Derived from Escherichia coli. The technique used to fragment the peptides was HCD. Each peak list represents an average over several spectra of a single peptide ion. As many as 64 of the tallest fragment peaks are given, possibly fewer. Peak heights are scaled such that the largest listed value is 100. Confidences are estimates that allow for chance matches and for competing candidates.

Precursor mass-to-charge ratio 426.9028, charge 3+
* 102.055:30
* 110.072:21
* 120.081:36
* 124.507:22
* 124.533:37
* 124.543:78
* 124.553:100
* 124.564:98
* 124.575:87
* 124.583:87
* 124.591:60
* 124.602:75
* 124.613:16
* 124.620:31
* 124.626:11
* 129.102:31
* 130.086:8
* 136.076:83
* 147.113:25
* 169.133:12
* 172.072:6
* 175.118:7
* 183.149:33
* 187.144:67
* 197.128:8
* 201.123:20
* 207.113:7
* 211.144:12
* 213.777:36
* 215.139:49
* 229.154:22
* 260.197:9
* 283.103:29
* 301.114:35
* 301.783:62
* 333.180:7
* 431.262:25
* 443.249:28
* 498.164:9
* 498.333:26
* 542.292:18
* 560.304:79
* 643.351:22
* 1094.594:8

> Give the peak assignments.
immonium Y = 136.076 | y5 = 560.304 | a2 = 187.144 | b2 = 215.139 | int. EGN = 301.114 | y1-H2O = 129.102 | immonium E = 102.055 | int. EGN-H2O = 283.103 | b4 = 443.249 | y1 = 147.113 | y4 = 431.262 | y5-H2O = 542.292 | y2 = 260.197 | b2-H2O = 197.128 | y1-NH3 = 130.086

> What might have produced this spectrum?
TLLDYIEGNIK
Reliability: 0.99
Lower-ranked matches: none

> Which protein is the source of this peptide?
Uncharacterized protein YnaE (ynaE, P76073), residues 39 to 49; the same sequence is also encoded elsewhere (other genes: 1).

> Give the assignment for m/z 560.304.
The signal at m/z 560.304 corresponds to y5, namely the last 5 residues (EGNIK), charge 1+.